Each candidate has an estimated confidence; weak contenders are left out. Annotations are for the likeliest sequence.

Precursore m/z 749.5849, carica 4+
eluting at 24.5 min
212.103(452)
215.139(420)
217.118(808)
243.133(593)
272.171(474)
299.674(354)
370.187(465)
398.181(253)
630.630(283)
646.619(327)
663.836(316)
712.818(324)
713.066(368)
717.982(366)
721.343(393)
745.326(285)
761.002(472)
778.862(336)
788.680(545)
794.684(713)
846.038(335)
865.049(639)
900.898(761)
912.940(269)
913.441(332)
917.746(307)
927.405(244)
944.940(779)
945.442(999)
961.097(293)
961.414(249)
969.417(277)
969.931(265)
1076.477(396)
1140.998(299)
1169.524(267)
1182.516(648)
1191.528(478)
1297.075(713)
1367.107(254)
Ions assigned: [(217.118, "y2 +TP"), (961.414, "y25^3"), (299.674, "b5^2"), (663.836, "b11^2"), (721.343, "b12^2 +D"), (778.862, "b13^2 +D"), (900.898, "b15^2 +ED"), (969.417, "b16^2 +H"), (646.619, "b16^3"), (1076.477, "b18^2 +VD"), (717.982, "b18^3"), (1140.998, "b19^2 +E"), (761.002, "b19^3"), (1191.528, "b20^2 +T"), (794.684, "b20^3"), (846.038, "b22^3 +PG"), (1297.075, "b23^2 +G"), (865.049, "b23^3"), (1182.516, "b20-H2O^2"), (745.326, "p-NH3^4"), (212.103, "PGG internal"), (215.139, "LE-CO internal"), (243.133, "LE internal"), (398.181, "PGGW internal")]
Peptide: IRRGDLEEEIDDDEDHVDETPGGWTP
Certainty: 0.99
Other contenders: none found
Mods: none; Theoretical neutral mass: 2994.3115 Da; Cleavages seen: 13 of 25; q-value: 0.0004; Residues whose order the peaks leave open: R2-D5, L6-D11, E14-D15, V17-D18, P21-G22, T25-P26

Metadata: The sample under study is from Caulobacter vibrioides NA1000. Sample details: strain: NA1000; material: cells; genotype: wild type; time: exponential phase; medium: PYE; extract: SCX fraction, IMAC phosphopeptide enrichment. The protease used was trypsin. Run on Q Exactive, fragmented with HCD.